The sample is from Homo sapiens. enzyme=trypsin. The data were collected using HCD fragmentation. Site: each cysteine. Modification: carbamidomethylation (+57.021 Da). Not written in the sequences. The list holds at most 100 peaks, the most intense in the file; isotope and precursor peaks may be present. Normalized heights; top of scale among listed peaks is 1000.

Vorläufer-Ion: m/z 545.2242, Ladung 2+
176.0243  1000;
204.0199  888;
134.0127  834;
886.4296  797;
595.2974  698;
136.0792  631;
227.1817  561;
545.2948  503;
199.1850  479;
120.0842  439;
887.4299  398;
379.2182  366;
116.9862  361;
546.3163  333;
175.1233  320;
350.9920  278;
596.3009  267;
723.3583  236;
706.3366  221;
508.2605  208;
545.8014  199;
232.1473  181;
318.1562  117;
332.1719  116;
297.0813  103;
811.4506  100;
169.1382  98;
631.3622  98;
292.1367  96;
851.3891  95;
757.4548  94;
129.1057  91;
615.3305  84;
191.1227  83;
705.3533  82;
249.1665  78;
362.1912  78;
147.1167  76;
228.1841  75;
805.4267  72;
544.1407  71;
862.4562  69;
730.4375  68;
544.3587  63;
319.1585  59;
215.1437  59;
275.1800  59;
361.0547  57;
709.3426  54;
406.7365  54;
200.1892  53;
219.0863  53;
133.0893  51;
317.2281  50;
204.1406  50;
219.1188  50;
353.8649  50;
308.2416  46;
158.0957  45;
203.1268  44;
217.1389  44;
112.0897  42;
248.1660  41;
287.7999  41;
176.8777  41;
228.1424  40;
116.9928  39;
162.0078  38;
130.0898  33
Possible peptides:
#1 (carb)-CYQSEFGR [60%]
Annotated peaks: 508.2605 (y4+)